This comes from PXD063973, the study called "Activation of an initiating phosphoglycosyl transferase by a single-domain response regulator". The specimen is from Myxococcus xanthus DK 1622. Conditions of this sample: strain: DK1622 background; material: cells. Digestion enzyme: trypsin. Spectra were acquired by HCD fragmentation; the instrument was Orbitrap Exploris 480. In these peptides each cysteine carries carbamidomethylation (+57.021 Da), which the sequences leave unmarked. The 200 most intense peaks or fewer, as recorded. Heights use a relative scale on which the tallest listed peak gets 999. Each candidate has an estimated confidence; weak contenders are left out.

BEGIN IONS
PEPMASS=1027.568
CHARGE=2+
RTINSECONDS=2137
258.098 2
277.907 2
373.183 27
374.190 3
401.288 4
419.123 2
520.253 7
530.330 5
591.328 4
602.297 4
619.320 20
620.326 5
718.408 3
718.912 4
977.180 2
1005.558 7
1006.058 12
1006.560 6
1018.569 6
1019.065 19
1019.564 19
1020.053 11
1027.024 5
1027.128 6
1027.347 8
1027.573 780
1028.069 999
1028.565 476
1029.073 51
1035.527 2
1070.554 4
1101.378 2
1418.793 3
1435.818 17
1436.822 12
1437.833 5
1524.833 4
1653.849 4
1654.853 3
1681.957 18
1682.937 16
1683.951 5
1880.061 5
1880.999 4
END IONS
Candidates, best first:
1. RTDFVPPPTLAVTEELLR, fairly high, 90%
Mods: none
Measured neutral mass: 2053.121 Da
Residues the ladder does not order: R1-D3, P6-E14, L16-R18
Peak labels:
373.18	b3
374.19	b3 isotope
401.29	y3
520.25	b4
530.33	y4
591.33	a5
602.30	b5-NH3
619.32	b5
620.33	b5 isotope
718.41	y13 2+
718.91	y13 2+ isotope
1018.57	parent-H2O 2+
1019.07	parent-NH3 2+
1019.56	parent-NH3 2+ isotope
1027.57	parent 2+
1028.07	parent 2+ isotope
1028.57	parent 2+ 2nd isotope
1029.07	parent 2+ 3rd isotope
1418.79	y13-NH3
1435.82	y13
1436.82	y13 isotope
1437.83	y13 2nd isotope
1653.85	b15
1654.85	b15 isotope
1681.96	y15
1881.00	y17-NH3